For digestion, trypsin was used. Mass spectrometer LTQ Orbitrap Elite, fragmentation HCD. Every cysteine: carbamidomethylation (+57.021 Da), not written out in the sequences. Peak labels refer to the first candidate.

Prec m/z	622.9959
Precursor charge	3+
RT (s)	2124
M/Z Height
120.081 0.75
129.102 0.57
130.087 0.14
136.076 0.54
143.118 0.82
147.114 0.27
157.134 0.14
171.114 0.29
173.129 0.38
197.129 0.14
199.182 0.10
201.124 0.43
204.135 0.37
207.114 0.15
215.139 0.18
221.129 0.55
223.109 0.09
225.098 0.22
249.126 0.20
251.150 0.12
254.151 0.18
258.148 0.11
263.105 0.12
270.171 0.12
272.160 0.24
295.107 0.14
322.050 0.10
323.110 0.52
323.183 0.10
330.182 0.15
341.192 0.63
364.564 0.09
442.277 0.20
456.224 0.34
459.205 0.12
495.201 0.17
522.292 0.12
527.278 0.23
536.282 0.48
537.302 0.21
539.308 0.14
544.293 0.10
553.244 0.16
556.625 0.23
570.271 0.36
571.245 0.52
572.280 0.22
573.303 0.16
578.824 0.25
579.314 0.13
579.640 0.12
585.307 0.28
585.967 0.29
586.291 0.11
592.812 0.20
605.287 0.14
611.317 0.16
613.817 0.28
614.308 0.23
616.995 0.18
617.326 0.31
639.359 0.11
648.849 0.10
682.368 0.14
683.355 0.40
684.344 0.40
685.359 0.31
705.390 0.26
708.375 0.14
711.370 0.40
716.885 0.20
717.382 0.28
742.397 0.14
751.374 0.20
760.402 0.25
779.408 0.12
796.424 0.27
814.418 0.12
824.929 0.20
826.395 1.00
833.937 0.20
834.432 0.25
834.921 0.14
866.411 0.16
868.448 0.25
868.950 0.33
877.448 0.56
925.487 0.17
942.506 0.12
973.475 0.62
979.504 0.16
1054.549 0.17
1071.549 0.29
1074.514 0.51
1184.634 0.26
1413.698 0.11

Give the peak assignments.
F immonium (120.08) | y1-H2O (129.10) | y1-NH3 (130.09) | y1 (147.11) | a2 (173.13) | b2 (201.12) | y2 (204.14) | y3-H2O (323.18) | b3-H2O (330.18) | y3 (341.19) | y4 (456.22) | y9 2+ (527.28) | b9 2+ (536.28) | a5 (544.29) | y5-NH3 (553.24) | y5 (570.27) | b5 (572.28) | b10 2+ (592.81) | precursor-H2O 3+ (617.00) | precursor-NH3 3+ (617.33) | y11-H2O 2+ (639.36) | y6 (683.36) | b6 (685.36) | y12-NH3 2+ (708.38) | y12 2+ (716.89) | y12 2+ M+1 (717.38) | y13 2+ (760.40) | y7-NH3 (779.41) | y7 (796.42) | b7 (814.42) | y14-H2O 2+ (824.93) | y14 2+ (833.94) | y14 2+ M+1 (834.43) | y15-H2O 2+ (868.45) | y15-NH3 2+ (868.95) | y15 2+ (877.45) | y8 (925.49) | b8 (942.51) | b9 (1071.55) | b10 (1184.63)

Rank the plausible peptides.
LSFSHIEKEILNN[Deamidated]HGK 98%

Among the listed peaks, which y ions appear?
y1, y2, y3, y4, y5, y6, y7, y8, y9, y12, y13, y14 and y15.

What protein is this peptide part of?
Cyclic GMP-AMP synthase (CGAS, Q8N884), residues 377 to 392.

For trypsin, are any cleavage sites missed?
The peptide has 1, after K8.